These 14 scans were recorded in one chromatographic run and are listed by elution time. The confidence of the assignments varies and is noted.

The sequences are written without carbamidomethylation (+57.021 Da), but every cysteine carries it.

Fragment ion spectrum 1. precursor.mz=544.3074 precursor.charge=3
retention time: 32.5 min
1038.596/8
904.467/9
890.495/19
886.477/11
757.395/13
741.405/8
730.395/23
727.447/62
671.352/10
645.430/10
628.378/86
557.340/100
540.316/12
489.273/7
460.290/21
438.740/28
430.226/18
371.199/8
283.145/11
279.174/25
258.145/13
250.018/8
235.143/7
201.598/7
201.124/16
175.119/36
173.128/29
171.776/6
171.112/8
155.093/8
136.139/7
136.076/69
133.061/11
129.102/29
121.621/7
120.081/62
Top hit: HKVTQFYVAPTALR
Certainty: 90%
Modifications: none
Elemental formula: C76H119N21O19
Bonds covered: 6 of 13
Source protein: Acetyl-coenzyme A synthetase (ASPBRDRAFT_43884, A0A1L9UH34)
Protein positions: 367-380
Peak annotations:
175.119 → y1
460.290 → y4
557.340 → y5
279.174 → y5 2+
628.378 → y6
727.447 → y7
741.405 → b6
904.467 → b7
540.316 → y5-NH3
171.112 → int(VA)
173.128 → int(VT-CO)
201.124 → int(VT)
120.081 → Imm-F
136.076 → Imm-Y

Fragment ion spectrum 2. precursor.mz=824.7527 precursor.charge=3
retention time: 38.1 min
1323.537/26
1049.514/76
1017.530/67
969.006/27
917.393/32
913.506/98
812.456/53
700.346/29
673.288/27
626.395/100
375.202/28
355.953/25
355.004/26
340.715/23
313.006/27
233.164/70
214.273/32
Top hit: IFNPPKEEM[Oxidation]KDDVTGEPLIQR
Certainty: 60%
Peak annotations:
626.395 → y5
812.456 → y7
913.506 → y8
1049.514 → y18 2+
375.202 → b3
233.164 → a2

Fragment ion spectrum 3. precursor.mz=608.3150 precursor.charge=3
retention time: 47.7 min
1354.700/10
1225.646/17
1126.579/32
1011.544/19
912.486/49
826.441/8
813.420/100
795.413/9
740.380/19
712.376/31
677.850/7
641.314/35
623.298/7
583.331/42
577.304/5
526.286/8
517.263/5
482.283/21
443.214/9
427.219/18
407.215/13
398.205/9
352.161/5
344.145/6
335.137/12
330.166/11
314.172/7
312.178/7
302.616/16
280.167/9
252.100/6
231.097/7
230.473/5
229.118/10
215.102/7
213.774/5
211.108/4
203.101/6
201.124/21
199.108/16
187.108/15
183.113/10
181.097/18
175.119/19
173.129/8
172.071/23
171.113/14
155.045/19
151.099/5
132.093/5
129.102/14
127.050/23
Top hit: GNPTVEVDVVTETGLHR
Certainty: 99%
Modifications: none
Elemental formula: C77H127N23O28
Bonds covered: 12 of 16
Source protein: Enolase (ASPBRDRAFT_129036, A0A1L9UGE4)
Protein positions: 16-32
Peak annotations:
175.119 → y1
312.178 → y2
482.283 → y4
583.331 → y5
712.376 → y6
813.420 → y7
407.215 → y7 2+
912.486 → y8
1011.544 → y9
1126.579 → y10
1225.646 → y11
1354.700 → y12
677.850 → y12 2+
826.441 → y15 2+
172.071 → b2
795.413 → y7-H2O
398.205 → y7-H2O 2+
155.045 → b2-NH3
252.100 → b3-NH3
352.161 → b4-H2O
171.113 → int(GL)
173.129 → int(TV-CO)
181.097 → int(PT-H2O)
183.113 → int(TV-H2O)
187.108 → int(VD-CO)
199.108 → int(PT)
201.124 → int(TV)
203.101 → int(TE-CO)
211.108 → int(VE-H2O)
215.102 → int(VD)
229.118 → int(VE)
231.097 → int(TE)
314.172 → int(VDV)
330.166 → int(TVE)
344.145 → int(EVD)
427.219 → int(PTVE)
443.214 → int(VEVD)
526.286 → int(PTVEV)
641.314 → int(PTVEVD)

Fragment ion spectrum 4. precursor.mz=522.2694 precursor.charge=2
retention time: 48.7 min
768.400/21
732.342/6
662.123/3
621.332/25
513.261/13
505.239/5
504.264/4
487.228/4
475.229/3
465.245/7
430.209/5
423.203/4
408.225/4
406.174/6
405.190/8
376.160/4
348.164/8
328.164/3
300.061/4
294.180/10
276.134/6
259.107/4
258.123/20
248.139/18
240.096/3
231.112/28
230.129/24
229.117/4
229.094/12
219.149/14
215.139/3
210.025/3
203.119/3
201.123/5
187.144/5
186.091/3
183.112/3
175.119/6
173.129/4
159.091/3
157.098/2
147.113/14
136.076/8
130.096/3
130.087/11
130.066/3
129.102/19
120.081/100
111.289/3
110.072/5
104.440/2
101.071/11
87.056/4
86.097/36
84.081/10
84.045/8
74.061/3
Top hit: QFFVGGNFK
Certainty: 99%
Modifications: none
Elemental formula: C51H70N12O12
Bonds covered: 6 of 8
Source protein: Triosephosphate isomerase (ASPBRDRAFT_165916, A0A1L9UZR2)
Protein positions: 4-12
Peak annotations:
147.113 → y1
294.180 → y2
408.225 → y3
465.245 → y4
621.332 → y6
768.400 → y7
276.134 → b2
423.203 → b3
129.102 → y1-H2O
130.087 → y1-NH3
258.123 → b2-H2O
259.107 → b2-NH3
405.190 → b3-H2O
406.174 → b3-NH3
504.264 → b4-H2O
505.239 → b4-NH3
732.342 → b7-H2O
101.071 → a1
248.139 → a2
513.261 → p-H2O 2+
157.098 → int(VG)
229.094 → int(GGN)
328.164 → int(VGGN)
376.160 → int(GGNF)
84.045 → Imm-Q-NH3
84.081 → Imm-K-NH3
87.056 → Imm-N
120.081 → Imm-F

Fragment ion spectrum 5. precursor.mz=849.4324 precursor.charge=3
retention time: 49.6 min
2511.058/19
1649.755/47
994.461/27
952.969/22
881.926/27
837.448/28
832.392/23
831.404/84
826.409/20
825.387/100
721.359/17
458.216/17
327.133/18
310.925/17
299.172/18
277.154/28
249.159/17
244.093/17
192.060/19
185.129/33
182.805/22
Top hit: ALNETLAALPDDTKVYPGHEYTK
Certainty: 90%
Modifications: none
Elemental formula: C114H176N28O38
Bonds covered: 7 of 22
Source protein: hydroxyacylglutathione hydrolase (ASPBRDRAFT_202333, A0A1L9V054)
Protein positions: 556-578
Peak annotations:
831.404 → y7
994.461 → y8
1649.755 → y14
825.387 → y14 2+
881.926 → y15 2+
952.969 → y17 2+
185.129 → b2
299.172 → b3
244.093 → int(NE)

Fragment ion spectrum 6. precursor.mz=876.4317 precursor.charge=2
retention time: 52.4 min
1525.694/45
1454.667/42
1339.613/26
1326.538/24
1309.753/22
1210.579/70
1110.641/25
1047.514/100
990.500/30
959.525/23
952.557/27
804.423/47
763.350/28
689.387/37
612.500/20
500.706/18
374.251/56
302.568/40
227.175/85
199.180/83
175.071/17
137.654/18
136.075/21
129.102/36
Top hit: LLADEYGWDVTDARK
Certainty: 99%
Modifications: none
Elemental formula: C78H118N20O26
Bonds covered: 9 of 14
Source protein: Elongation factor 2 (ASPBRDRAFT_400991, A0A1L9UWY7)
Protein positions: 607-621
Peak annotations:
374.251 → y3
689.387 → y6
804.423 → y7
990.500 → y8
1047.514 → y9
1210.579 → y10
1339.613 → y11
1454.667 → y12
1525.694 → y13
763.350 → y13 2+
227.175 → b2
129.102 → y1-H2O
199.180 → a2
136.075 → Imm-Y

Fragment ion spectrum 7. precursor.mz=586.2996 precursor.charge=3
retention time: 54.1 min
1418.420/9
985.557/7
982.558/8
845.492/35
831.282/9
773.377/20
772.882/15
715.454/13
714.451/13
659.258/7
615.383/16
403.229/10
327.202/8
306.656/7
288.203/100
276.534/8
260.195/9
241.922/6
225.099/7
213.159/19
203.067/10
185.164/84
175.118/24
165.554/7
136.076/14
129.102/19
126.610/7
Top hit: LVSDGTDSHMVLVDLR
Certainty: 99%
Modifications: none
Elemental formula: C74H125N21O26S
Bonds covered: 8 of 15
Source protein: Serine hydroxymethyltransferase (ASPBRDRAFT_43425, A0A1L9UK25)
Protein positions: 341-356
Peak annotations:
175.118 → y1
288.203 → y2
403.229 → y3
615.383 → y5
714.451 → y6
845.492 → y7
982.558 → y8
772.882 → y14 2+
213.159 → b2
185.164 → a2
203.067 → int(SD)
225.099 → int(SH)
773.377 → y14 2+ iso1

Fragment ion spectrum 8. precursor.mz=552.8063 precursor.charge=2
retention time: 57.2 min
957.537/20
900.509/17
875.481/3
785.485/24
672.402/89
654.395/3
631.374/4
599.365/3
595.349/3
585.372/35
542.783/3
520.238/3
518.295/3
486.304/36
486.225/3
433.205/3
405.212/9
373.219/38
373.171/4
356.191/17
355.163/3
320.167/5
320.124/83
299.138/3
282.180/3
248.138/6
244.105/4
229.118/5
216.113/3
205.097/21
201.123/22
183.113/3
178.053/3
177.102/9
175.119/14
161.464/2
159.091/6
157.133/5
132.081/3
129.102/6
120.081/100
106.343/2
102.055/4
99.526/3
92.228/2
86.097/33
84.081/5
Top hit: FGDLSVLPTR
Certainty: 99%
Modifications: none
Elemental formula: C50H81N13O15
Bonds covered: 8 of 9
Source protein: Pyruvate carboxylase (ASPBRDRAFT_127560, A0A1L9UI34)
Protein positions: 1038-1047
Peak annotations:
175.119 → y1
373.219 → y3
486.304 → y4
585.372 → y5
672.402 → y6
785.485 → y7
900.509 → y8
957.537 → y9
205.097 → b2
320.124 → b3
433.205 → b4
520.238 → b5
356.191 → y3-NH3
654.395 → y6-H2O
177.102 → a2
405.212 → a4
183.113 → int(LS-H2O)
201.123 → int(LS)
229.118 → int(DL)
373.171 → int(GDLS)
86.097 → Imm-L/I
120.081 → Imm-F

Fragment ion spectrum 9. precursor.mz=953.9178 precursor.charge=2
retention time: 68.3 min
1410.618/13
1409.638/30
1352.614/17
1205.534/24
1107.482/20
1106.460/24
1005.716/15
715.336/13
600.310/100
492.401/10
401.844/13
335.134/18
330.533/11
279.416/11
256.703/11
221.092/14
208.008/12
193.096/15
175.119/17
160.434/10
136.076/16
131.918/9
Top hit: GYNYGFVEFDDPGAAER
Certainty: 99%
Modifications: none
Elemental formula: C86H115N21O29
Bonds covered: 8 of 16
Source protein: RRM domain-containing protein (ASPBRDRAFT_28942, A0A1L9UPT0)
Protein positions: 133-149
Peak annotations:
175.119 → y1
600.310 → y6
715.336 → y7
1205.534 → y11
1352.614 → y12
1409.638 → y13
221.092 → b2
335.134 → b3
193.096 → a2
136.076 → Imm-Y

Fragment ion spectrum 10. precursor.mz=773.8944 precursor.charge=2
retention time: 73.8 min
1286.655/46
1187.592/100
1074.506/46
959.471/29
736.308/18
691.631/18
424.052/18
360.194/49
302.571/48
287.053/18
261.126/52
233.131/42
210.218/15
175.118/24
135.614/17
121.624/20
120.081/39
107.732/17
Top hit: M[Oxidation]LVLDEADELLNR
Certainty: 90%
Modifications: oxidation on M1
Elemental formula: C65H111N17O24S
Bonds covered: 5 of 12
Source protein: ATP-dependent RNA helicase FAL1 (ASPBRDRAFT_71910, A0A1L9UW26)
Protein positions: 170-182
Peak annotations:
175.118 → y1
959.471 → y8
1074.506 → y9
1187.592 → y10
1286.655 → y11
261.126 → b2
360.194 → b3
233.131 → a2

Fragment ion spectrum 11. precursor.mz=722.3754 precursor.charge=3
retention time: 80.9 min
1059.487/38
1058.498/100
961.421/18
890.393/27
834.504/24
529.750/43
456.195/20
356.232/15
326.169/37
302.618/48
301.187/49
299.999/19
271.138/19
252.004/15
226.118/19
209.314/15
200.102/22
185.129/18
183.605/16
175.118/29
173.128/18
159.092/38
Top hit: AGAIAPLDVWIPAGNTGMEPGK
Certainty: 60%
Peak annotations:
301.187 → y3
1058.498 → y11
529.750 → y11 2+
200.102 → b3
185.129 → int(AI)
226.118 → int(PAG)
326.169 → int(PLD)
159.092 → Imm-W

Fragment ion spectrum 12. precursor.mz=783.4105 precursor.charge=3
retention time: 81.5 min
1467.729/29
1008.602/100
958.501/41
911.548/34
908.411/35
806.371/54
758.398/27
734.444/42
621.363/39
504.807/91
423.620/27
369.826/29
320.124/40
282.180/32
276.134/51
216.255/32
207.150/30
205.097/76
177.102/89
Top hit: GFDIDGVEGHDVVPPLEAILQK
Certainty: 60%
Peak annotations:
911.548 → y8
1008.602 → y9
504.807 → y9 2+
958.501 → y18 2+
205.097 → b2
320.124 → b3
177.102 → a2

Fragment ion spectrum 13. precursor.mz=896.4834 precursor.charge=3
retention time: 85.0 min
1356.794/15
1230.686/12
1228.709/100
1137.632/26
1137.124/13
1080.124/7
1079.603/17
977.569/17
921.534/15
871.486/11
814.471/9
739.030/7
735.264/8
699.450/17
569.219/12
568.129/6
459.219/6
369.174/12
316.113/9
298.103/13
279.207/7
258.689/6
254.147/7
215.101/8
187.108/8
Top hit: EADVDGFLVGGASLKPAFVDIINARL
Certainty: 90%
Modifications: none
Elemental formula: C122H195N31O37
Bonds covered: 9 of 25
Source protein: Triosephosphate isomerase (ASPBRDRAFT_165916, A0A1L9UZR2)
Protein positions: 224-249
Peak annotations:
699.450 → y6
814.471 → y7
1228.709 → y11
1356.794 → y12
871.486 → y17 2+
977.569 → y19 2+
1079.603 → y21 2+
1137.124 → y22 2+
316.113 → b3
298.103 → b3-H2O
569.219 → b6-H2O
187.108 → int(DV-CO)
215.101 → int(DV)
1137.632 → y22 2+ iso1

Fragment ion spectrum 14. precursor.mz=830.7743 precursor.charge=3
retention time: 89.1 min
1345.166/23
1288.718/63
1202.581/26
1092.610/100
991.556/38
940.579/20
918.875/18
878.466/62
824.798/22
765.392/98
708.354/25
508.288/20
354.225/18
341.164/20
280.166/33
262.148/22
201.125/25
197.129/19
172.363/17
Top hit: WTAINALDLGM[Oxidation]PVTLIGEAVFSR
Certainty: 90%
Modifications: oxidation on M11
Elemental formula: C113H180N28O33S
Bonds covered: 8 of 22
Source protein: 6-phosphogluconate dehydrogenase, decarboxylating (ASPBRDRAFT_70964, A0A1L9V0W5)
Protein positions: 285-307
Peak annotations:
262.148 → y2
508.288 → y4
708.354 → y6
765.392 → y7
878.466 → y8
991.556 → y9
1092.610 → y10
1288.718 → y12
1202.581 → b11
341.164 → b3-H2O
197.129 → int(PV)

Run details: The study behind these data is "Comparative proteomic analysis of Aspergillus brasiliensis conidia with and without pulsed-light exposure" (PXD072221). Species: Aspergillus brasiliensis CBS 101740. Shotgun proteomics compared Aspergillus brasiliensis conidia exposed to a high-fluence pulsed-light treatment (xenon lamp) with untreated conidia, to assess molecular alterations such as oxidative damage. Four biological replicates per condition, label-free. Digestion enzyme: trypsin. Tandem mass spectra were obtained on Q Exactive HF.